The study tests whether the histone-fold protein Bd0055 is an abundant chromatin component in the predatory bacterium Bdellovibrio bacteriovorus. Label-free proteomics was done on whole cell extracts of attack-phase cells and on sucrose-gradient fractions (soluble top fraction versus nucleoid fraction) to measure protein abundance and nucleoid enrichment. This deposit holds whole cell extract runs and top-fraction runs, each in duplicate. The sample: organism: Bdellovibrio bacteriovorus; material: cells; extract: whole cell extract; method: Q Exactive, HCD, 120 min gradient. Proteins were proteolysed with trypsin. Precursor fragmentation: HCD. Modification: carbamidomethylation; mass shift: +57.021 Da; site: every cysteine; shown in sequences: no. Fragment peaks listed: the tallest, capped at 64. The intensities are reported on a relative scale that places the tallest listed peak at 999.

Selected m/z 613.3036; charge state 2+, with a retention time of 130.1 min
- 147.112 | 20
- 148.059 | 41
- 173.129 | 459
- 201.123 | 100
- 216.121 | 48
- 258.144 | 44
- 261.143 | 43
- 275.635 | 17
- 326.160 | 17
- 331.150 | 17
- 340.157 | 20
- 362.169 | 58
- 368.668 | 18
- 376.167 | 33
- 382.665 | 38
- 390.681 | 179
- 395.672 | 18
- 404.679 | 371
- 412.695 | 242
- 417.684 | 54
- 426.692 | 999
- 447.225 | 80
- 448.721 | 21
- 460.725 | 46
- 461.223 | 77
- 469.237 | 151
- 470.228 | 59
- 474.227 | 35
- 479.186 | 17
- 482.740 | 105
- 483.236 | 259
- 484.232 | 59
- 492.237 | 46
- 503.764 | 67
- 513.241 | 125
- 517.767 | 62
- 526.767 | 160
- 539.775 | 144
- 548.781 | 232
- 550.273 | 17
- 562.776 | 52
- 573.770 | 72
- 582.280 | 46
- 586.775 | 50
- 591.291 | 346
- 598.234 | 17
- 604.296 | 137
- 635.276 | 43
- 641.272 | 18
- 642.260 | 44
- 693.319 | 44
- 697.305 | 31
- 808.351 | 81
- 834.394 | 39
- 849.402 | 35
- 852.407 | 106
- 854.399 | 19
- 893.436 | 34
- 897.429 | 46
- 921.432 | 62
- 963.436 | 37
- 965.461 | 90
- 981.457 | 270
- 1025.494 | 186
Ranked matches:
- TVGAGVVTEILE plus a calcium ion in place of two protons (+37.947 Da), site not determined	70%
Observed mass: 1224.593 Da
Peak assignments: 173.13 a2, 1025.49 y10, 604.30 precursor-H2O++, 201.12 b2, 965.46 b10, 897.43 y8, 642.26 y5, 258.14 b3, 261.14 y2, 148.06 y1